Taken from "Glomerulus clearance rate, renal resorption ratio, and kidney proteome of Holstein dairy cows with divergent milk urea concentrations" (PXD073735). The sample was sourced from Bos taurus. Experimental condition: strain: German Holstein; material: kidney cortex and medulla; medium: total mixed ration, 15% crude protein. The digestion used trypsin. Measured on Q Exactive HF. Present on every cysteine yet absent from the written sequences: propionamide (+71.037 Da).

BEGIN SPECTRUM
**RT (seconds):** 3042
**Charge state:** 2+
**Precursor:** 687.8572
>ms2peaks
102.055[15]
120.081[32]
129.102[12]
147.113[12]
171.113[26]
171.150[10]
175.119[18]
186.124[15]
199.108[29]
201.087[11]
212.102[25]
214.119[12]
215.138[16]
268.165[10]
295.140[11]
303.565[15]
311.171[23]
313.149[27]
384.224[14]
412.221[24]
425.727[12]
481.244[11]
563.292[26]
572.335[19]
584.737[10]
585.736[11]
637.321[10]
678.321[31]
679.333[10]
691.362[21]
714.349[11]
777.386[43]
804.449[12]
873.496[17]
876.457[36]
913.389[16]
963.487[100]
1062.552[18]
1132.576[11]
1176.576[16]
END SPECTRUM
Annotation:
171.113	a(2)
175.119	y(1)
186.124	int. NV-CO
199.108	b(2)
212.102	int. PN
214.119	int. NV
215.138	int. LT
295.140	b(3)-H2O
311.171	int. PNV
313.149	b(3)
384.224	a(4)
412.221	b(4)
481.244	b(5)-H2O
563.292	y(4)
637.321	y(11)²⁺
678.321	y(5)
679.333	precursor-NH3²⁺
777.386	y(6)
876.457	y(7)
963.487	y(8)
1062.552	y(9)
Match: TPNVSVVDLTCR - 99%
PTMs: only the fixed ones
Formula: C57H99N17O20S
Theoretical neutral mass: 1373.6973 Da
Error: +1.9 ppm
Matched intensity: 66%
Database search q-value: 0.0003
Observed mass: 1373.700 Da
Peptide ends: one end was not made by the enzyme
Order taken from the database: L9-C11